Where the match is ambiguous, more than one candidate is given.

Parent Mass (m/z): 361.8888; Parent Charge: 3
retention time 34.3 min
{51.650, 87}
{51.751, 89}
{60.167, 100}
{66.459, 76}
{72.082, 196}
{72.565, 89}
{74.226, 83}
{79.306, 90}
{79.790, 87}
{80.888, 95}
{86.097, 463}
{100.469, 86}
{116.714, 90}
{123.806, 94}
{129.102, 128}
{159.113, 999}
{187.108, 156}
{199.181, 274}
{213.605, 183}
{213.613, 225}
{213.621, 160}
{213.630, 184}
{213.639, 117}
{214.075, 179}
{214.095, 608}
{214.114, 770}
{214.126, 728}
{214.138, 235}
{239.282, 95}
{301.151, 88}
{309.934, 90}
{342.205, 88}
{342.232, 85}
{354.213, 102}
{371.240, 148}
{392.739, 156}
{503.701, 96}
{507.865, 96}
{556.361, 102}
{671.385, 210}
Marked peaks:
a2	159.113
L/I immonium	86.097
y6	671.385
V immonium	72.082
b2	187.108
y7 2+	392.739
y3	371.240
y3-NH3	354.213
y5	556.361
int IID	342.205
int DGK	301.151
Possible identities:
#1 SVIIDGKPVR	0.99
Modified residues: none; Chemical formula: C48H86N14O14; Calculated mass: 1082.6448 Da; Mass error: -0.2 ppm; Share of listed intensity explained: 34%; Bond coverage: 5 of 9; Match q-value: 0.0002; Protein: Septin ring protein (CNAG_01373, J9VMT9); Position in protein: 244-253; Species: Cryptococcus neoformans; Order taken from the database: S1-V2, G6-K7, P8-R10

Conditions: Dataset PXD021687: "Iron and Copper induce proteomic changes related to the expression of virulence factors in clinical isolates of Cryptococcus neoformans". Organism: Cryptococcus neoformans VNI. The digesting enzyme was trypsin. Acquired on Q Exactive HF.